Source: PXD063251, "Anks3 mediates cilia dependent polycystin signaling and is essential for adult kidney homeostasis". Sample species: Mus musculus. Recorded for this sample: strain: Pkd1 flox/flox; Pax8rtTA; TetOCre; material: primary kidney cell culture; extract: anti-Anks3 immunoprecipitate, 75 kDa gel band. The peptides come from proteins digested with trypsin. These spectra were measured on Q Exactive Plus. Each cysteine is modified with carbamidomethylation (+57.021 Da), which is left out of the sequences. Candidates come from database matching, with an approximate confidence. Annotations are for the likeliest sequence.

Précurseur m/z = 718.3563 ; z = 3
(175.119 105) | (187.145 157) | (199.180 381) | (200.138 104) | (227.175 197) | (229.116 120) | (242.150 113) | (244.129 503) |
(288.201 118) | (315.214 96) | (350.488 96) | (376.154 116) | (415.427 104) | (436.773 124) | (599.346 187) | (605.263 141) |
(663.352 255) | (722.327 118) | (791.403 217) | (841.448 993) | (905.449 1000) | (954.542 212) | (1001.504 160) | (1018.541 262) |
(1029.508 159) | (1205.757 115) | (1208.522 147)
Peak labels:
175.119  y1
288.201  y2
663.352  y5
791.403  y6
905.449  y7
1018.541  y8
722.327  b6
599.346  y5-64
841.448  y7-64
1001.504  y8-17
376.154  int(DIM[+15.9949])
Best hit: QYETSLEGNLINQDIM[+15.9949]LR
Estimated confidence: 90%
Modified residues: oxidation on M16
Elemental formula: C91H149N25O33S
Calculated monoisotopic mass: 2152.0470 Da
Precursor mass error: +0.0 ppm
Intensity explained: 56%
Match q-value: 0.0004
From protein: Tyrosine-protein phosphatase non-receptor type 13 (Ptpn13, Q64512)
Location: 455-472
Residues whose order the peaks leave open: Q1-L6, E7-L10, D14-M16